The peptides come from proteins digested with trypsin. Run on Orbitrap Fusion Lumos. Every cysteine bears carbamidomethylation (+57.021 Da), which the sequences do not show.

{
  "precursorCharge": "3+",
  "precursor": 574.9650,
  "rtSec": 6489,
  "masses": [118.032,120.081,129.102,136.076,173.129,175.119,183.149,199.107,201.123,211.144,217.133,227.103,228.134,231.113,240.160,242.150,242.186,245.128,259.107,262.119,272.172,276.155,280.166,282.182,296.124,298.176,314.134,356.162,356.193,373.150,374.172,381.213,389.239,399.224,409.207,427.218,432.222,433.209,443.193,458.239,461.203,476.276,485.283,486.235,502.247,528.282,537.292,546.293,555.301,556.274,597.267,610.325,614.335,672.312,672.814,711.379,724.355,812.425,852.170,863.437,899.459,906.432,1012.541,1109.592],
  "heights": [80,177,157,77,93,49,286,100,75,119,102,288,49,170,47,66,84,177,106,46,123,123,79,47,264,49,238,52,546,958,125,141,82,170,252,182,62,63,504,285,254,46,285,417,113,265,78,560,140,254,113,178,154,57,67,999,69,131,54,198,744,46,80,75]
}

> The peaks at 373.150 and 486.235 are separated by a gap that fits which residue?
A residue mass of 113.084, that of leucine or isoleucine (L/I), matches the observed gap of 113.085.

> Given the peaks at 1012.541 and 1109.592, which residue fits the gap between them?
Observed 97.051, residue mass 97.053, matched to proline (P).

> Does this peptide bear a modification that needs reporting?
Yes. Modification list: cyclisation to pyroglutamate on the N-terminus.

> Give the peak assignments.
imm F = 120.08; IS-CO internal = 173.13; y1 = 175.12; PI-CO internal = 183.15; TP internal = 199.11; IS internal = 201.12; PI internal = 211.14; PE internal = 227.10; NL internal = 228.13; a2 = 231.11; LQ internal = 242.15; b2 = 259.11; FN internal = 262.12; y2 = 272.17; PIS-H2O internal = 280.17; PIS internal = 298.18; y6^2+ = 356.19; b3 = 373.15; PIST internal = 399.22; a4 = 458.24; y4 = 485.28; b4 = 486.24; y10-H2O^2+ = 546.29; y10^2+ = 555.30; b5-NH3 = 597.27; y11-H2O^2+ = 610.33; y6 = 711.38; y7 = 812.43; y8 = 899.46; y9 = 1012.54; y10 = 1109.59

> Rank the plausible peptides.
[Gln->pyro-Glu]-QFNLQPISTPENVPR (99%)

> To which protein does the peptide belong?
Structural maintenance of chromosomes protein 4 (SMC4, Q12267), residues 749 to 763.

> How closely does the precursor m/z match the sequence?
We calculate m/z 574.9652, so the error is -0.3 ppm.